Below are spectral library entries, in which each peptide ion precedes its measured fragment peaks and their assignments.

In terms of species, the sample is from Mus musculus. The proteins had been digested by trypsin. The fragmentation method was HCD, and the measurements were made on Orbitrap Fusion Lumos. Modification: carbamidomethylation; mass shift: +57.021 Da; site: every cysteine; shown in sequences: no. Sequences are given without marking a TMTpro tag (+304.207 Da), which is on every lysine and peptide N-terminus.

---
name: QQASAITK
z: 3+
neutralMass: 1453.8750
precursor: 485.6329
mass_to_charge: [101.071, 104.053, 110.071, 141.066, 157.134, 159.077, 175.119, 183.077, 187.144, 203.143, 215.139, 217.141, 225.654, 230.171, 252.098, 267.173, 269.125, 272.657, 276.688, 281.170, 294.178, 305.215, 316.689, 322.242, 334.173, 342.686, 351.199, 360.204, 372.721, 386.718, 388.289, 397.220, 405.279, 414.247, 432.270, 433.274, 450.299, 451.321, 508.343, 533.337, 534.360, 544.306, 551.306, 551.366, 552.369, 561.333, 564.315, 604.376, 632.370, 647.443, 664.390, 665.453, 691.409, 692.373, 701.392, 719.403, 736.491, 744.435, 762.445, 772.430, 790.440, 823.522, 903.523, 904.528]
intensity: [8, 2, 8, 3, 6, 2, 3, 2, 2, 4, 4, 9, 10, 8, 4, 6, 4, 4, 3, 22, 2, 12, 12, 3, 9, 11, 26, 6, 5, 3, 3, 2, 4, 17, 2, 62, 13, 51, 2, 4, 3, 2, 7, 3, 100, 43, 6, 4, 17, 3, 6, 18, 3, 9, 27, 25, 6, 2, 8, 11, 38, 5, 2, 3]
ann: ["imm. Q", null, null, "internal-AS-H2O", null, "internal-AS", null, null, "internal-IT-CO", null, "internal-IT", null, null, null, null, null, null, null, "y2++", null, null, "tag ion", null, null, null, null, null, null, null, null, null, null, "a1", null, null, "b1", null, "y1", null, "a2", "y2-H2O", "b2-NH3", null, null, "y2", "b2", null, "a3", "b3", "y3-H2O", null, "y3", "a4", null, "b4-H2O", "b4", "y4", null, "a5", "b5-H2O", "b5", "y5", "b6", null]
Confidence: 0.99

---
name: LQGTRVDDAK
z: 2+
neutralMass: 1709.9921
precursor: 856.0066
mass_to_charge: [149.118, 149.125, 149.131, 149.139, 149.146, 149.154, 149.161, 149.168, 149.175, 149.182, 149.195, 149.202, 149.215, 149.222, 178.263, 210.026, 230.170, 232.177, 305.215, 390.305, 418.300, 451.321, 522.357, 537.817, 595.328, 637.387, 704.201, 721.459, 818.509, 825.988, 834.990, 843.507, 847.000, 847.492, 860.529, 1034.545, 1057.597, 1074.622, 1086.542, 1092.630, 1117.669, 1172.629, 1189.651, 1205.154, 1261.670, 1278.698, 1293.732, 1348.459, 1445.628, 1463.810, 1479.833, 1481.628, 1481.845, 1533.846, 1535.850, 1537.852, 1538.869, 1550.865, 1552.878, 1554.883, 1555.886, 1580.870, 1584.886, 1668.707]
intensity: [6, 7, 13, 12, 37, 24, 16, 9, 9, 4, 5, 4, 4, 5, 27, 5, 17, 4, 15, 5, 8, 7, 34, 5, 10, 12, 4, 5, 6, 4, 6, 4, 12, 17, 10, 5, 5, 39, 4, 4, 11, 7, 100, 6, 4, 14, 5, 4, 4, 7, 5, 4, 13, 10, 6, 9, 20, 46, 61, 46, 98, 7, 7, 5]
ann: [null, null, null, null, null, null, null, null, null, null, null, null, null, null, null, null, null, null, "tag ion", "a1", "b1", "y1", "y2", "b7++", "b8++", "y3", null, null, null, null, null, "b5-NH3", "parent-H2O++", "parent-NH3++", "b5", null, "b7-NH3", "b7", null, null, null, "b8-NH3", "b8", null, null, null, null, null, null, null, null, null, null, null, null, null, null, null, null, null, null, null, null, null]
Confidence: 0.95

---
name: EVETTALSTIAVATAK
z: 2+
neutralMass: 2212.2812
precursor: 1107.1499
mass_to_charge: [178.252, 178.260, 230.171, 232.177, 305.197, 305.214, 373.209, 388.289, 406.264, 433.256, 434.257, 434.287, 451.320, 459.249, 468.254, 505.329, 510.029, 522.357, 524.796, 533.327, 559.308, 599.248, 600.829, 623.404, 634.373, 662.368, 666.373, 694.444, 697.233, 705.414, 735.421, 763.415, 793.508, 820.437, 836.469, 846.454, 864.463, 864.550, 891.463, 907.502, 917.490, 935.502, 977.634, 1020.590, 1030.576, 1048.587, 1078.673, 1098.149, 1117.609, 1135.622, 1165.706, 1192.643, 1200.640, 1217.432, 1218.660, 1236.664, 1241.733, 1278.806, 1331.742, 1349.734, 1420.792, 1450.884, 1519.854, 1577.100]
intensity: [7, 100, 31, 12, 5, 22, 7, 6, 11, 7, 80, 6, 78, 15, 19, 8, 6, 45, 13, 38, 12, 6, 9, 50, 11, 50, 7, 73, 6, 5, 9, 43, 32, 8, 8, 20, 49, 46, 7, 9, 27, 75, 15, 7, 7, 57, 14, 9, 12, 33, 24, 6, 16, 6, 44, 12, 6, 10, 31, 11, 37, 8, 10, 6]
ann: [null, null, null, null, null, "tag ion", "internal-TALS", null, "a1", null, "b1", "y1-NH3", "y1", null, null, "a2", null, "y2", null, "b2", null, null, null, "y3", "a3", "b3", null, "y4", null, null, "a4", "b4", "y5", null, "a5", "b5-H2O", "b5", "y6", null, "a6", "b6-H2O", "b6", "y7", "a7", "b7-H2O", "b7", "y8", "parent-H2O++", "b8-H2O", "b8", "y9", null, null, null, "b9-H2O", "b9", null, "y10", "b10-H2O", "b10", "b11", "y12", "b12", null]
Confidence: 0.99